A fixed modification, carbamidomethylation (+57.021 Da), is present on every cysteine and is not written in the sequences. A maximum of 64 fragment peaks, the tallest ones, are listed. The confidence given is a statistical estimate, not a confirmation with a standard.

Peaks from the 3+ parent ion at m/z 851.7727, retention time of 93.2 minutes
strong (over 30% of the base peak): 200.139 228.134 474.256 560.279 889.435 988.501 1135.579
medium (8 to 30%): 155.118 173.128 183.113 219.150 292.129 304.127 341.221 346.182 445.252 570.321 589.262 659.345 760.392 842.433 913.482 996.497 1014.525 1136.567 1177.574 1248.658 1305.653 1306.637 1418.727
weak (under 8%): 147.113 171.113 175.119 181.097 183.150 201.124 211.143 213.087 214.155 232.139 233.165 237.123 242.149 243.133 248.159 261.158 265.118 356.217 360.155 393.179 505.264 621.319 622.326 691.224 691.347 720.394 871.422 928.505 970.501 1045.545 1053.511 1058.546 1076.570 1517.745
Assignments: {"175.119": "y1 +R", "232.139": "y2 +G", "346.182": "y3 +N", "445.252": "y4 +V", "560.279": "y5 +D", "659.345": "y6 +V", "760.392": "y7 +T", "889.435": "y8 +E", "988.501": "y9 +V", "1135.579": "y10 +F", "1248.658": "y11 +L", "228.134": "b2 +NL", "842.433": "b7", "913.482": "b8 +A", "1014.525": "b9 +T", "1177.574": "b10 +Y", "1305.653": "b11 +Q", "1418.727": "b12 +L", "871.422": "y8-18", "970.501": "y9-18", "996.497": "b9-18", "200.139": "a2", "173.128": "int TV-28", "183.113": "int TV-18", "201.124": "int TV", "214.155": "int QL-28", "233.165": "int LF-28", "237.123": "int TY-28", "242.149": "int QL", "261.158": "int LF", "265.118": "int TY", "292.129": "int YQ", "393.179": "int TYQ"}
Ranking:
1. NLDRETIATYQLFVETVDVNGR: high, 99%
PTMs: none
Formula: C111H177N31O38
Mass error: +3.6 ppm
Matched intensity: 68%
Protein: Cadherin-13 (CDH13, Q3B7N0)
Position in protein: 202-223
Measured neutral mass: 2552.296 Da
Residues the ladder does not order: N1-L2, D3-I7

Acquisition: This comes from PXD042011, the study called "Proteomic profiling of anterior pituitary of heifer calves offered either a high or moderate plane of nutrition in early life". The origin of the sample is Bos taurus. Sample conditions: material: anterior pituitary; time: 21 weeks of age. enzyme=trypsin. Instrument: Q Exactive HF, HCD.